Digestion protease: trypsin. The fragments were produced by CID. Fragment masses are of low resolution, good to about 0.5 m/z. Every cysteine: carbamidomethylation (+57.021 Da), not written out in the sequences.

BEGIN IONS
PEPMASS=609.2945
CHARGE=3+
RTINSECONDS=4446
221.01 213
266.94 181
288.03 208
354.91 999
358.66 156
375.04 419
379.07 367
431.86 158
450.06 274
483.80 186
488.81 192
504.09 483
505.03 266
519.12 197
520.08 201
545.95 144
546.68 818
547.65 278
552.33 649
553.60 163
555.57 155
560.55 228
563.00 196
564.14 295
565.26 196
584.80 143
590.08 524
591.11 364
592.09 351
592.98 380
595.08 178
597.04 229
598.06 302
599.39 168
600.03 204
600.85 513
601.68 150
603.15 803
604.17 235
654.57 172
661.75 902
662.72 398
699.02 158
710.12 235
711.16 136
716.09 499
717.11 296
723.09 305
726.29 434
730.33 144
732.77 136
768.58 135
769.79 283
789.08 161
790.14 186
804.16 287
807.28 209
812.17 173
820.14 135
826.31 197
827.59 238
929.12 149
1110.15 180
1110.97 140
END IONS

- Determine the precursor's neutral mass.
  1824.862 Da, where the mass equals 3 times (m/z − 1.00728).

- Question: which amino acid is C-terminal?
  Arginine [R].

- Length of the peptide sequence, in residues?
  15 residues long.

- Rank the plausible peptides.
  YSM[+15.9949]DLYASYIVESLR [99%]

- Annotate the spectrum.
  661.75,b11++
546.68,b9-H2O++
603.15,y5
600.85,y10++
716.09,y6
504.09,y4
726.29,b12++
375.04,y3
717.11,y6 13C
769.79,b13++
604.17,y5 13C
288.03,y2
519.12,y9++
826.31,b14++
483.80,y8++
1110.15,b9
789.08,b6
358.66,y6++
555.57,b9++
1110.97,b9 13C

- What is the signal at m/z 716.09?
  m/z 716.09 represents y6, namely the last 6 residues (IVESLR), charge 1+.

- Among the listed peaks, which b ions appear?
  b6, b9, b11, b12, b13 and b14.

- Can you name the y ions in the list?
  y2, y3, y4, y5, y6, y8, y9 and y10.